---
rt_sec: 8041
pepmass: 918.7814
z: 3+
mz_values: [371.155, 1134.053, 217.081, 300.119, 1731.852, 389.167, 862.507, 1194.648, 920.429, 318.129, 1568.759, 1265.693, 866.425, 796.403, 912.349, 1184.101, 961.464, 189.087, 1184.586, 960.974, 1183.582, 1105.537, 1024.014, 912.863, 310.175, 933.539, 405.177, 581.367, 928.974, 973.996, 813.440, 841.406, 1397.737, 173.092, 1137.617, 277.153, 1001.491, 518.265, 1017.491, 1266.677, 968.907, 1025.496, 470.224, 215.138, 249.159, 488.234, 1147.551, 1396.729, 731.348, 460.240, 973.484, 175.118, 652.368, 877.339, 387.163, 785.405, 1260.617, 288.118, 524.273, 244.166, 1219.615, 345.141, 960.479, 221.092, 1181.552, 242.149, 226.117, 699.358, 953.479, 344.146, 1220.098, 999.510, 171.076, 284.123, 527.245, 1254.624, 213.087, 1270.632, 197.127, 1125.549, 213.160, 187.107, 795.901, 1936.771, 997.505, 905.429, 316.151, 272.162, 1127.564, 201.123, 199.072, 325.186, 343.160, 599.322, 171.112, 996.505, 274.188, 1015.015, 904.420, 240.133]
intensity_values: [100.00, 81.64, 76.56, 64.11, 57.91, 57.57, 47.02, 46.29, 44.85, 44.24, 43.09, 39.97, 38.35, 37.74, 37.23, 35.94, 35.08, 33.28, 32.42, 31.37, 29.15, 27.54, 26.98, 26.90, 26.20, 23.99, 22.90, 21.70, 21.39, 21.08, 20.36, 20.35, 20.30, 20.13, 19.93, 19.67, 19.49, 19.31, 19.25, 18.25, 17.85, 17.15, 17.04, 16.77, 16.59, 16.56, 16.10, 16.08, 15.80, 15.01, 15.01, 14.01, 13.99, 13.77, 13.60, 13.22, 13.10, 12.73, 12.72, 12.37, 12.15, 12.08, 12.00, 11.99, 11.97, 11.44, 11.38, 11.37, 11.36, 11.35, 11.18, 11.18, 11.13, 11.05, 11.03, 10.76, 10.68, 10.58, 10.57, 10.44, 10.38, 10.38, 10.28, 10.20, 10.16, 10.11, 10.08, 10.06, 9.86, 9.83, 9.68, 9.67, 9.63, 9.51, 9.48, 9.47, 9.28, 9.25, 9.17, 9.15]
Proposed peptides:
1) SETAVGYTTIYGDMAGGFAPIKDVYK, high, 99%
PTMs: none
Elemental formula: C125H188N28O40S
Matched intensity: 55%
Bonds covered: 18 of 25
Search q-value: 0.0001
Species: Aquifex aeolicus
Measured neutral mass: 2753.322 Da
Stretches of unproven order: S1-E2, T9-I10, G12-D13, G17-F18, P20-I21, D23-V24, Y25-K26
Interpreted peaks: {"310.175": "y2", "524.273": "y4", "652.368": "y5", "862.507": "y7", "933.539": "y8", "1137.617": "y10", "1194.648": "y11", "1265.693": "y12", "1396.729": "y13", "1568.759": "y15", "1731.852": "y16", "866.425": "y16++", "973.484": "y18++", "1024.014": "y19++", "1105.537": "y20++", "1134.053": "y21++", "1183.582": "y22++", "217.081": "b2", "318.129": "b3", "389.167": "b4", "488.234": "b5", "1015.015": "y19-H2O++", "1125.549": "y21-NH3++", "1260.617": "y24-H2O++", "199.072": "b2-H2O", "300.119": "b3-H2O", "371.155": "b4-H2O", "470.224": "b5-H2O", "527.245": "b6-H2O", "189.087": "a2", "460.240": "a5", "171.112": "internal AV", "173.092": "internal TA", "197.127": "internal TI-H2O", "215.138": "internal TI", "221.092": "internal GY", "249.159": "internal IY-CO", "272.162": "internal TAV", "277.153": "internal IY", "1397.737": "y13 13C"}

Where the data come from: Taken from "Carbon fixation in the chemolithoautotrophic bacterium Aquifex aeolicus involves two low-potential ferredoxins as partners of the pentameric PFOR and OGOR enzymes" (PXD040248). This one is from Aquifex aeolicus. Sample conditions: strain: VF5; material: cells; medium: SME mineral medium with thiosulfate under H2/CO2; time: late exponential phase; extract: total protein extract (5% SDS), S-Trap digestion. Digest: trypsin. Spectra were acquired by HCD fragmentation; the instrument was Q Exactive.